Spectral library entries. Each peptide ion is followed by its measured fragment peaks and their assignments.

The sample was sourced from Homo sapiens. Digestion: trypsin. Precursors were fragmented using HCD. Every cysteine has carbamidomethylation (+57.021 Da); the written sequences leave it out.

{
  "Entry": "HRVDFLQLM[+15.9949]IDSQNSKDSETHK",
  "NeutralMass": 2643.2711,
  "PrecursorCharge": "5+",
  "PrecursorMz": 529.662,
  "ions": [[120.081, 109, "F immonium"], [129.102, 260, "y1-H2O"], [130.086, 91, "y1-NH3"], [136.076, 111], [143.118, 66], [147.113, 222, "y1"], [169.134, 54], [171.150, 70], [175.119, 114], [187.144, 936], [197.128, 65], [199.145, 111], [201.123, 70], [215.139, 421], [216.098, 54], [216.135, 62], [217.082, 58], [229.119, 64], [233.132, 62], [239.114, 58], [241.082, 54], [242.150, 124], [243.134, 196], [254.635, 131, "b4++"], [260.197, 64], [266.162, 56, "y2-H2O"], [270.145, 54], [275.208, 66], [284.172, 92, "y2"], [299.171, 85], [312.156, 54], [320.125, 59], [328.671, 63], [344.181, 84], [346.209, 67], [354.166, 177], [366.141, 76], [370.714, 54], [384.711, 214, "b6++"], [393.225, 213], [408.764, 97], [427.219, 93], [428.287, 53], [434.743, 110], [445.230, 53], [448.741, 999, "b7++"], [461.309, 174], [483.209, 97], [496.770, 83, "b8-NH3++"], [501.338, 84], [505.284, 277, "b8++"], [508.266, 60, "b4"], [511.325, 81], [514.299, 625], [574.393, 240], [578.801, 80, "b9++"], [601.295, 75, "y5"], [613.367, 161], [630.796, 171, "y11++"], [633.322, 130], [642.420, 61], [655.332, 168, "b5"], [679.305, 57, "y12-H2O++"], [679.802, 78, "y12-NH3++"], [688.310, 196, "y12++"], [703.435, 138], [714.415, 399], [716.320, 121, "y6"], [744.852, 127, "y13++"], [746.405, 68], [768.416, 299, "b6"], [825.450, 131], [843.458, 952], [859.491, 117], [896.476, 223, "b7"], [931.454, 57, "y8"], [1045.496, 69, "y9"]]
}
How sure: 0.99